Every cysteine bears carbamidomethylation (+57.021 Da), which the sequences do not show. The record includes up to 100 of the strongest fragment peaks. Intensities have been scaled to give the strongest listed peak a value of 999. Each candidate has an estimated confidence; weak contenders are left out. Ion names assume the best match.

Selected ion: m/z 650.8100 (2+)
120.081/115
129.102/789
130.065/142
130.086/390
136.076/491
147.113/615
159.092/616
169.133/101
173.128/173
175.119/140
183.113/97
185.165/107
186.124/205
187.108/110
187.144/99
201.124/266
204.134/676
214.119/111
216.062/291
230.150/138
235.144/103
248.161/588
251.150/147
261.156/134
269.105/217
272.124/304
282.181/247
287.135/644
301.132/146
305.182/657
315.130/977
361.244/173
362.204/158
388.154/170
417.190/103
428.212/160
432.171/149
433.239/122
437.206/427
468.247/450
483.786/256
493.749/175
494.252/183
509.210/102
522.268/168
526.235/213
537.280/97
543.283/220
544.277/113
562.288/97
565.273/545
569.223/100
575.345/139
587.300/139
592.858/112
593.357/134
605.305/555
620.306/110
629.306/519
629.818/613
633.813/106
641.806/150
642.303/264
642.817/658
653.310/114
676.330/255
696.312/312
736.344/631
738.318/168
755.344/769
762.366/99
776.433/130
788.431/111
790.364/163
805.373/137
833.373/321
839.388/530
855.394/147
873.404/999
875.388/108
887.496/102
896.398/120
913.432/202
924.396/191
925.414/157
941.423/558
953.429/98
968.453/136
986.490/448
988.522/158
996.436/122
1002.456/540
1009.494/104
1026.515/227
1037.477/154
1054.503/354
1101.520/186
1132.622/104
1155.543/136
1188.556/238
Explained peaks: y1-H2O (129.102), y1-NH3 (130.086), immonium Y (136.076), y1 (147.113), y2-H2O (186.124), y2-NH3 (187.108), y2 (204.134), b2 (216.062), int(LH) (251.150), int(HM) (269.105), a3 (287.135), int(HY) (301.132), y3 (305.182), b3 (315.130), b7²⁺ (417.190), b4 (428.212), int(MHY) (432.171), y7²⁺ (437.206), y4 (468.247), y8²⁺ (493.749), y8²⁺ M+1 (494.252), a5 (537.280), y9²⁺ (543.283), b5 (565.273), y5 (605.305), precursor-H2O²⁺ (641.806), b6 (696.312), y6 (736.344), a7 (805.373), b7 (833.373), y7-H2O (855.394), y7 (873.404), y8 (986.490), b8 (996.436)
Suggested sequence: (+43.01)-GDVLHMHYTGK
Certainty: very strong, 99%
PTMs: carbamylation on the N-terminus | Elemental formula: C56H85N17O17S | Calculated monoisotopic mass: 1299.6030 Da | Precursor error: +1.9 ppm | Intensity explained: 47% | Bond coverage: 9 of 10 | Source protein: Peptidyl-prolyl cis-trans isomerase FKBP2 (FKBP2, P26885) | Location: 49-59

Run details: The origin of the sample is Homo sapiens. Recorded for this sample: run type: fraction series; strain: HEK293; material: cells; dose: 250 µg peptide; fraction: 05. Proteins were cut into peptides with trypsin. Fragmented using HCD.